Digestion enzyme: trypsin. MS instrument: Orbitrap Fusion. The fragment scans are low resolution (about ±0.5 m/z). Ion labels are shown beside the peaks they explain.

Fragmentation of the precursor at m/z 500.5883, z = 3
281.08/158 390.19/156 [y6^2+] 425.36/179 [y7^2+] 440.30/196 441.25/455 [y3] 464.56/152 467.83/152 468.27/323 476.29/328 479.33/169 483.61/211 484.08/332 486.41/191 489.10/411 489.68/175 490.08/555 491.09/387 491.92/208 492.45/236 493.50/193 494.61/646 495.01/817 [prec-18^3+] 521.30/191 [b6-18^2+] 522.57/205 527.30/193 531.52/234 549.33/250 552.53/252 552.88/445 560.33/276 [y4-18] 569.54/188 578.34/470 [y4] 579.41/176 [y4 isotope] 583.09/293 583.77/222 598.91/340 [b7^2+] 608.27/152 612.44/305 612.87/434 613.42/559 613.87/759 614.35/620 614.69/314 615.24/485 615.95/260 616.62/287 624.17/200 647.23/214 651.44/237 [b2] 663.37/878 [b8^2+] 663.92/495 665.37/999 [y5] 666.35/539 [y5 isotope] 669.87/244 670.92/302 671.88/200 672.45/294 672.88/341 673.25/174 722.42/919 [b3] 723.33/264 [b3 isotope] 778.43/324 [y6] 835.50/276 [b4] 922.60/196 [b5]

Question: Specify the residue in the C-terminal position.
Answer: Arginine, i.e. R.

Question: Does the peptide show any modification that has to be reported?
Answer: Yes, it bears a TMTpro tag on the N-terminus and carbamidomethylation on C2.

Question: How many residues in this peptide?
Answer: 9 residues.

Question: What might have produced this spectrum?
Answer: (tmtpro)-WC(cam)ALSHHER (very strong)